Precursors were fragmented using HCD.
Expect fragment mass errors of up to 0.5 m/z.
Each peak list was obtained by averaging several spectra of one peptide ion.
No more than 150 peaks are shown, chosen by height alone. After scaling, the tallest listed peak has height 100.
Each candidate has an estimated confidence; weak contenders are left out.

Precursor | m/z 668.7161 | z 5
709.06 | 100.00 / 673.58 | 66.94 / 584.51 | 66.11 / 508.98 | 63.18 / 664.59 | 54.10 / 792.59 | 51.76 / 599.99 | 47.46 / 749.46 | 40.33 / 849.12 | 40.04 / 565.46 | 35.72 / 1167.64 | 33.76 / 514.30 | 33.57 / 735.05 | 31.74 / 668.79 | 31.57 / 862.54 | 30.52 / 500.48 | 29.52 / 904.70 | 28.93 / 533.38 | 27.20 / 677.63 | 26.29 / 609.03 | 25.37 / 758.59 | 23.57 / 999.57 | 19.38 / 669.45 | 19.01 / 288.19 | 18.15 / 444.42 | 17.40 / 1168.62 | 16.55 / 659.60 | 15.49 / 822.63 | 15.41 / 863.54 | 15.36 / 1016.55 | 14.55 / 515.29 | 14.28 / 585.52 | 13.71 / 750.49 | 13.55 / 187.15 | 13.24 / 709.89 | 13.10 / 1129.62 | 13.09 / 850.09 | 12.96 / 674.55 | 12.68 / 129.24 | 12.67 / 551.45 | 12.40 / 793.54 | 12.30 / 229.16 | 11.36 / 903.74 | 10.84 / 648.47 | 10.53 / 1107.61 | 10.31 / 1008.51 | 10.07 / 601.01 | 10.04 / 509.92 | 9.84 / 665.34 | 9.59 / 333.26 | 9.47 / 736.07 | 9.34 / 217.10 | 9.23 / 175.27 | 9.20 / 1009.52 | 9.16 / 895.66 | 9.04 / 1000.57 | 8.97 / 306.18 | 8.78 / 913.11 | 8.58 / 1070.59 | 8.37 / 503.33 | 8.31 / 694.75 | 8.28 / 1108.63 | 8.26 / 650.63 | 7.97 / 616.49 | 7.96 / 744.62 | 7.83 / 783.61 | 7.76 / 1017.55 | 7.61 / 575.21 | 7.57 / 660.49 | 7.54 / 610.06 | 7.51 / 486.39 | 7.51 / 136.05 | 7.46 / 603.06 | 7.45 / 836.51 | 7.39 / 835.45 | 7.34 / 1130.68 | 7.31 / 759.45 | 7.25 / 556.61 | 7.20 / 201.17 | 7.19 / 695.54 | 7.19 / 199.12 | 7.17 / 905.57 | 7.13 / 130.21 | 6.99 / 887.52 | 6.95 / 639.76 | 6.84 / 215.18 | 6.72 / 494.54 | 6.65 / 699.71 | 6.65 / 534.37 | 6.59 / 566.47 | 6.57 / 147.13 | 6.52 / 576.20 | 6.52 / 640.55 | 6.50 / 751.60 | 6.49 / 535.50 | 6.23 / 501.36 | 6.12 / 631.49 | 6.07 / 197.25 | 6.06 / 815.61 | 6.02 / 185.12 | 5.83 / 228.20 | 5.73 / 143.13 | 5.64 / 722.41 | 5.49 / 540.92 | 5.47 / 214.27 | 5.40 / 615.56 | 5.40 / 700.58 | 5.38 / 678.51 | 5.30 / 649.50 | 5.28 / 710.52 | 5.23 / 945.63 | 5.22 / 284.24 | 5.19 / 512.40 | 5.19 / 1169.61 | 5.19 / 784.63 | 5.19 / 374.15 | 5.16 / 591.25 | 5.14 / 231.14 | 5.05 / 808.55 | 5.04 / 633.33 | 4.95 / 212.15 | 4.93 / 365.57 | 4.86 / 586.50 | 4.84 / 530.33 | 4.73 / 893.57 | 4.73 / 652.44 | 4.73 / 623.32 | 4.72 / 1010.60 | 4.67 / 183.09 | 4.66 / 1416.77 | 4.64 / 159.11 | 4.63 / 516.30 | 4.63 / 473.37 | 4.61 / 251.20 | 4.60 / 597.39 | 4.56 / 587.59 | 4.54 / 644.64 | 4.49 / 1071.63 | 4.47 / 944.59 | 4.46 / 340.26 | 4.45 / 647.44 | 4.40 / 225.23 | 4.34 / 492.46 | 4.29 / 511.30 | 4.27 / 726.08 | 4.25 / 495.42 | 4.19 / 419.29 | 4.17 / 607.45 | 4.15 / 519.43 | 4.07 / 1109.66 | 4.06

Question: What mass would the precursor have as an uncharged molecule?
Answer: Subtract 1.00728 from the m/z and multiply the result by 5: 3338.544 Da.

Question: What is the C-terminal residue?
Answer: The residue is arginine (R).

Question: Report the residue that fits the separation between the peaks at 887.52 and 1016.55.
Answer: They sit 129.03 apart, and that matches glutamate (E) (residue mass 129.04).

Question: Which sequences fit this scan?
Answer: GRYHPFEEISEAVQLDDGEPAHLTDAESAR
P(correct): 99%

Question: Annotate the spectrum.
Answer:
ion	m/z
y1	175.27
b2	214.27
y2-18	228.20
y2-17	229.16
b5^2+	306.18
y3	333.26
b7^2+	444.42
y9^2+	500.48
b8^2+	508.98
b4	514.30
b4 13C	515.29
y5	533.38
y5 13C	534.37
b9^2+	565.46
y11^2+	584.51
b10^2+ or y17^3+	609.03
y6	648.47
y6 13C	649.50
b11^2+	673.58
y13^2+	677.63
b12^2+ or y20^3+	709.06
y14^2+	735.05
y7	749.46
y7 13C	750.49
b13^2+ or b6	758.59
y15^2+	792.59
b14^2+	822.63
y16^2+	849.12
y8	862.54
y8 13C	863.54
b7	887.52
y17^2+	913.11
y9	999.57
y9 13C	1000.57
b8	1016.55
b8 13C	1017.55
y10	1070.59
y10 13C	1071.63
b9	1129.62
b9 13C	1130.68
y11	1167.64
y11 13C	1168.62
b12	1416.77

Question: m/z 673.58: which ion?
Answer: Peak m/z 673.58 -> b11^2+: the first 11 residues (GRYHPFEEISE), charge 2+.

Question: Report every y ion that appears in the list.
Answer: y1, y3, y5, y6, y7, y8, y9, y10, y11, y13, y14, y15, y16 and y17.

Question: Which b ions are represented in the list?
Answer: b2, b4, b5, b7, b8, b9, b11, b12 and b14.